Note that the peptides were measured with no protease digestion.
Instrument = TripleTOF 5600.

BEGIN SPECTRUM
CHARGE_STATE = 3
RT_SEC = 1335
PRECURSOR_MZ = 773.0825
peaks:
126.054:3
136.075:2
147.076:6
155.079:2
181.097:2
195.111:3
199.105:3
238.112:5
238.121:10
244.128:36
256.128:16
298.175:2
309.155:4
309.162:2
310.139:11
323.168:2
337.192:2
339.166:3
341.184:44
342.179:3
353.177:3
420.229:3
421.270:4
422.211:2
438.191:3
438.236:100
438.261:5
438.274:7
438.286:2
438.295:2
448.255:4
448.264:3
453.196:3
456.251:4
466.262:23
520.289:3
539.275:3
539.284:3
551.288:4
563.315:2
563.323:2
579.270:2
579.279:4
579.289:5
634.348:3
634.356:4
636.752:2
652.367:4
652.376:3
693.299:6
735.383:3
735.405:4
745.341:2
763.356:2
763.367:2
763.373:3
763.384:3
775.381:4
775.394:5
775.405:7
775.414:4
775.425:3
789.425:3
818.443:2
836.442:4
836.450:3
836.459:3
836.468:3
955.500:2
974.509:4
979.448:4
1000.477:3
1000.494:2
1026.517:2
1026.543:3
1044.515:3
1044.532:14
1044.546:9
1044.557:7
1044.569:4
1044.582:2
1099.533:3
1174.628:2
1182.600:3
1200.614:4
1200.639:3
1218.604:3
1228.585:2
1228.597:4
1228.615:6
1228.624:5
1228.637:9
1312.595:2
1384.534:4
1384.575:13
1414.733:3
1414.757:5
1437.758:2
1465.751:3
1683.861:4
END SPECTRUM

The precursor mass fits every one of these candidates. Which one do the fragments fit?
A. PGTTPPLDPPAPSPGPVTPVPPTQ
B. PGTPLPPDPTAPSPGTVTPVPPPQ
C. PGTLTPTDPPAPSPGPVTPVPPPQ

B. How many b and y ions does each candidate match? 6 for A, 15 for B and 10 for C.

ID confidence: almost certain, 99%
Assignments: 147.076 y1+, 244.128 y2+, 341.184 y3+, 438.236 y4+, 634.356 y6+, 735.405 y7+, 155.079 b2+, 256.128 b3+, 353.177 b4+, 466.262 b5+, 563.315 b6+, 775.394 b8+, 1044.532 b11+, 1228.624 b13+, 1683.861 b18+, 323.168 y3-H2O+, 420.229 y4-H2O+, 520.289 y5-NH3+, 974.509 y10-H2O+, 238.121 b3-H2O+, 448.255 b5-H2O+, 955.500 b10-H2O+, 1026.517 b11-H2O+, 1465.751 b16-H2O+, 438.274 a5+, 1200.614 a13+, 181.097 internal TP-H2O, 195.111 internal PP, 199.105 internal TP, 298.175 internal VTP, 310.139 internal PPD, 339.166 internal PSPG, 539.284 internal PSPGTV, 551.288 internal PTAPSP, 579.279 internal PPDPTA